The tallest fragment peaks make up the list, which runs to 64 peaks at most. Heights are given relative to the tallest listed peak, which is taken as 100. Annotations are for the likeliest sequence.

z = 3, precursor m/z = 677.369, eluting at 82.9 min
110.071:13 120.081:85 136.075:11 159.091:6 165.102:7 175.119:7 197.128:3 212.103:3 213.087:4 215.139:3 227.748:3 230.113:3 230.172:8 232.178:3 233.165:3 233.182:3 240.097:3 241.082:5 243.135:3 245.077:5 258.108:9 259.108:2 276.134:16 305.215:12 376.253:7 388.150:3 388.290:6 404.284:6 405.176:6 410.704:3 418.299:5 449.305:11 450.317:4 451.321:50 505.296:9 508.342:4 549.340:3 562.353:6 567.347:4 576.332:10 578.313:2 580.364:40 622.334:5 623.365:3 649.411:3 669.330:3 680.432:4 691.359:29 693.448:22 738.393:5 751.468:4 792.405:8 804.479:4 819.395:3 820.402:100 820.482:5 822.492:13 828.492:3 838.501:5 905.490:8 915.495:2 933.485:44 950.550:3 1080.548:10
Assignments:
| m/z | ion |
|---|---|
| 451.321 | y1 +K[TMTpro] |
| 580.364 | y2 +E |
| 693.448 | y3 +L |
| 822.492 | y4 +E |
| 950.550 | y5 +Q |
| 376.253 | b1 +[TMTpro]-A |
| 505.296 | b2 +E |
| 576.332 | b3 +A |
| 691.359 | b4 +D |
| 820.402 | b5 +E |
| 933.485 | b6 +I |
| 1080.548 | b7 +F |
| 562.353 | y2-H2O |
| 804.479 | y4-H2O |
| 792.405 | a5 |
| 905.490 | a6 |
| 215.139 | int(EI-CO) |
| 230.113 | int(QE-CO) |
| 240.097 | int(QE-H2O) |
| 243.135 | int(EI) |
| 245.077 | int(DE) |
| 258.108 | int(QE) |
| 276.134 | int(FQ) |
| 405.176 | int(FQE) |
| 120.081 | imm. F |
| 305.215 | tag ion |
Candidate sequences:
- [TMTpro]-AEADEIFQELEK[TMTpro]: firm
Mods: a TMTpro tag on the N-terminus and a TMTpro tag on K12
Calculated mass: 2029.0865 Da
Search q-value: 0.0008
Protein match: DNA oxidative demethylase ALKBH2 (ALKBH2, Q6NS38)
Protein positions: 76-87
Protein's organism: Homo sapiens
Precursor neutral mass: 2029.085 Da
Residues whose order the peaks leave open: none

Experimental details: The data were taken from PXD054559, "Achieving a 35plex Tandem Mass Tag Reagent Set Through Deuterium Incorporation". Source species: Homo sapiens. Sample details: material: cells. Protease for the digest: trypsin. The peptide ions were fragmented by HCD.